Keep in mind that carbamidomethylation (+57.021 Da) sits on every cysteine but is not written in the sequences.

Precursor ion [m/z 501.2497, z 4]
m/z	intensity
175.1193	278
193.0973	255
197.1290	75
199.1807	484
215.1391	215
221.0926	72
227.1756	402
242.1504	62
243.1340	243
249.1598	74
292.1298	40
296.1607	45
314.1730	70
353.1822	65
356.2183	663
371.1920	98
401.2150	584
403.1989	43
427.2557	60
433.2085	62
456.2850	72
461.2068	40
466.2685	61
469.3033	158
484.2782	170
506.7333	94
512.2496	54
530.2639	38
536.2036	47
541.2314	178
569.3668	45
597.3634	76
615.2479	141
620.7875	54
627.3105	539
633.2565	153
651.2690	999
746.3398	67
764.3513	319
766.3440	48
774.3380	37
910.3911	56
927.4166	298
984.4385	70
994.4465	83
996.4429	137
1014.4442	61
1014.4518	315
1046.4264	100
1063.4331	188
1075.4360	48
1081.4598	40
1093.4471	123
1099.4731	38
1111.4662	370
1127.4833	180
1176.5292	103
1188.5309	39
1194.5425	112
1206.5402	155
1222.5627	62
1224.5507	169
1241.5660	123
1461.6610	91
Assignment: IIELAGYLDSYIPEPER plus an aluminium ion in place of three protons (+23.958 Da), site not determined
Confidence: good, 90%
Lower-ranked matches: none close
Assigned peaks:
- y1, 175.1193
- int. GY-CO, 193.0973
- a2, 199.1807
- int. IE-CO, 215.1391
- int. GY, 221.0926
- b2, 227.1756
- int. LAG, 242.1504
- int. IE, 243.1340
- int. AGY, 292.1298
- int. ELA-H2O, 296.1607
- int. ELA, 314.1730
- b3, 356.2183
- int. ELAG, 371.1920
- y3, 401.2150
- int. IELA, 427.2557
- b4, 469.3033
- y4-H2O, 536.2036
- a6, 569.3668
- b6, 597.3634
- y5-H2O, 633.2565
- y5, 651.2690
- y6-H2O, 746.3398
- y6, 764.3513
- y7-NH3, 910.3911
- y7, 927.4166
- y8-H2O, 996.4429
- y8, 1014.4442
- y9-H2O, 1111.4662
- y10-H2O, 1224.5507

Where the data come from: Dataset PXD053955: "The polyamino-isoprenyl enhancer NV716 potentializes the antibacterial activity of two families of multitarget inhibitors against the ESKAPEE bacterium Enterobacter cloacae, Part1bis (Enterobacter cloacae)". Species sampled: Enterobacter cloacae. Recorded for this sample: strain: ATCC 23355; material: cell lysate; extract: streptavidin enrichment of click-labelled proteins. Protease: trypsin. Instrument: Q Exactive Plus. Charge deconvolution was applied to those fragments whose charge was readable.